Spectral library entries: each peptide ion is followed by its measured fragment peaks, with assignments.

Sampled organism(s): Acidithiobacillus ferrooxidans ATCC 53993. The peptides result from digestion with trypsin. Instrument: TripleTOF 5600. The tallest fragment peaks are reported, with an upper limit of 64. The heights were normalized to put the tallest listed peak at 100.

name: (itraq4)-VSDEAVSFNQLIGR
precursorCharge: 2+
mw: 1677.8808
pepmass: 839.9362
MZ: [145.109, 175.117, 216.181, 231.161, 232.145, 244.182, 245.079, 259.152, 271.175, 288.204, 342.214, 345.198, 359.240, 360.104, 394.222, 415.189, 422.217, 439.236, 446.235, 458.306, 459.169, 465.259, 520.215, 530.213, 537.241, 547.274, 569.346, 572.274, 575.275, 587.345, 608.311, 619.298, 636.303, 643.295, 646.321, 685.349, 702.375, 721.394, 745.387, 749.392, 772.389, 800.380, 817.400, 847.470, 862.481, 930.485, 934.507, 977.509, 1033.582, 1043.571, 1092.526, 1104.615, 1142.629, 1221.568, 1233.648, 1257.662, 1348.693, 1420.728, 1435.701, 1517.745, 1534.773, 1545.734, 1660.849, 1678.873]
rel: [12, 8, 4, 5, 3, 3, 3, 21, 3, 4, 5, 3, 5, 6, 5, 5, 11, 4, 12, 12, 5, 4, 5, 4, 100, 4, 5, 5, 12, 39, 7, 3, 48, 4, 14, 6, 67, 4, 7, 27, 5, 8, 64, 6, 11, 33, 17, 7, 10, 30, 6, 12, 30, 8, 14, 19, 7, 24, 28, 12, 69, 14, 6, 71]
label: ["cleaved tag", "y1", "a1", null, "y2", "b1", null, null, null, null, null, null, null, null, null, null, null, null, "b3", "y4", null, null, null, null, null, null, "y5-17", null, "b4", null, null, null, null, null, "b5", null, null, null, "b6", null, null, null, null, "y7", null, null, "y8", null, "y9", null, null, "y10", null, "b10", "y11", null, "y12", null, "y13", null, null, null, null, "parent"]
Certainty: secure, 99%

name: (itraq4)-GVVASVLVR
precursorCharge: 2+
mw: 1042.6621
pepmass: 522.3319
MZ: [110.073, 120.081, 129.099, 145.110, 158.092, 171.125, 174.136, 175.118, 185.165, 202.131, 213.160, 240.134, 256.165, 257.165, 258.148, 273.205, 291.217, 300.198, 301.200, 315.173, 325.189, 327.206, 339.205, 343.223, 357.221, 370.241, 371.231, 372.275, 387.268, 396.226, 399.273, 400.266, 414.231, 424.254, 428.273, 438.277, 442.303, 452.286, 469.299, 470.293, 471.305, 486.341, 495.297, 501.290, 513.308, 530.349, 540.322, 558.336, 573.369, 600.338, 608.371, 626.386, 629.411, 639.390, 644.408, 654.354, 657.405, 743.476, 768.344, 770.493, 842.538, 881.546, 899.555, 1043.663]
rel: [3, 2, 2, 5, 4, 3, 12, 15, 3, 20, 4, 9, 6, 7, 9, 31, 5, 4, 36, 4, 3, 4, 5, 3, 2, 4, 6, 12, 5, 6, 4, 23, 5, 6, 3, 4, 3, 3, 2, 3, 16, 5, 6, 3, 4, 3, 23, 20, 15, 3, 3, 4, 3, 17, 37, 2, 10, 33, 3, 7, 18, 6, 100, 71]
label: [null, null, null, "cleaved tag", "y1-17", null, "a1", "y1", "internal VL-28", "b1", "internal VL", null, null, "y2-17", null, "a2", null, null, "b2", null, null, null, null, null, null, "y3-17", "internal ASVL", "a3", "y3", null, null, "b3", null, null, null, null, null, null, null, null, "b4", "y4", null, null, null, null, "b5-18", "b5", "y5", null, null, null, "a6", "b6-18", "y6", null, "b6", "y7", null, "b7", "y8", null, null, "parent"]
Certainty: secure, 99%

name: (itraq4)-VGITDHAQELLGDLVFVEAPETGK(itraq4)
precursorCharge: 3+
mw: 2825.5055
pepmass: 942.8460
MZ: [145.109, 247.141, 286.138, 291.213, 348.237, 354.166, 384.210, 386.275, 414.281, 426.202, 428.241, 449.283, 534.293, 540.278, 578.338, 604.820, 609.329, 630.360, 647.383, 657.365, 661.367, 665.433, 675.383, 739.422, 744.416, 746.417, 767.417, 830.443, 838.446, 838.466, 853.463, 857.448, 875.459, 937.503, 948.534, 948.545, 966.515, 966.521, 974.539, 1056.604, 1077.546, 1077.564, 1095.547, 1095.567, 1121.593, 1142.556, 1143.646, 1190.652, 1190.704, 1208.623, 1213.618, 1220.672, 1256.733, 1321.727, 1327.753, 1328.781, 1371.699, 1378.759, 1441.850, 1472.748, 1475.785, 1493.777, 1493.790, 1606.862]
rel: [9, 15, 10, 18, 23, 10, 24, 10, 15, 13, 17, 43, 11, 9, 16, 38, 9, 61, 14, 10, 16, 12, 100, 18, 9, 39, 29, 43, 15, 30, 10, 22, 34, 9, 16, 11, 27, 14, 22, 23, 10, 9, 92, 23, 32, 9, 43, 25, 12, 19, 12, 11, 42, 9, 43, 19, 18, 12, 10, 13, 10, 95, 20, 25]
label: ["cleaved tag", null, "internal LGD", "y1", "y2", null, "b6^2", null, "b3", null, null, "y3", null, null, null, "b10^2", null, "b5", null, "y5-18", "b11^2", null, "y5", "a6", null, "y6", "b6", null, "b7", null, "b15^2", "y7-18", "y7", null, null, null, "b8", null, "y8", null, "b9-18", null, "b9", null, "y9", null, null, null, null, "b10", null, "y10", null, "b11", null, null, null, "b12", null, null, "b13-18", "b13", null, "b14"]
Certainty: secure, 99%